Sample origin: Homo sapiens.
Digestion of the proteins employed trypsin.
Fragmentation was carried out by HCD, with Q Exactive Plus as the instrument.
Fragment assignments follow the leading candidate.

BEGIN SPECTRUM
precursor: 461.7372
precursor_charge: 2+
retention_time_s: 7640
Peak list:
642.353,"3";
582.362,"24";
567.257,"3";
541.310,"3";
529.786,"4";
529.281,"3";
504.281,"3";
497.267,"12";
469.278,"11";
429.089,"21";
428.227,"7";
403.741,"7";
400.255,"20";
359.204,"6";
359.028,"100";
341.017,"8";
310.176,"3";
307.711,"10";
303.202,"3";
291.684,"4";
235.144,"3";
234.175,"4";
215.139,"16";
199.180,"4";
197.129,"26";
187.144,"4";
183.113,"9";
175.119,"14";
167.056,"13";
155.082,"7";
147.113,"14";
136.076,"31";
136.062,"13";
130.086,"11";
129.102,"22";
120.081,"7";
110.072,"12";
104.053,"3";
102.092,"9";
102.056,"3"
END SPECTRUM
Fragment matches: 102.056: a1+, 129.102: y1-H2O+, 130.086: y1-NH3+, 147.113: y1+, 215.139: a2+, 235.144: y5-H3PO4++, 291.684: y6-H3PO4++, 303.202: y3+, 400.255: y4+, 469.278: y5-H3PO4+, 567.257: y5+, 582.362: y6-H3PO4+
Candidate: ELLS[+79.9663]PGVK
Assignment confidence: confident
Runners-up: nothing close
Elemental formula: C38H68N9O15P; Theoretical neutral mass: 921.4572 Da; Explained intensity: 28%; Cleavages seen: 4 of 7; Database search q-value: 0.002; Protein's organism: Homo sapiens; Residues the ladder does not order: E1-L3, G6-V7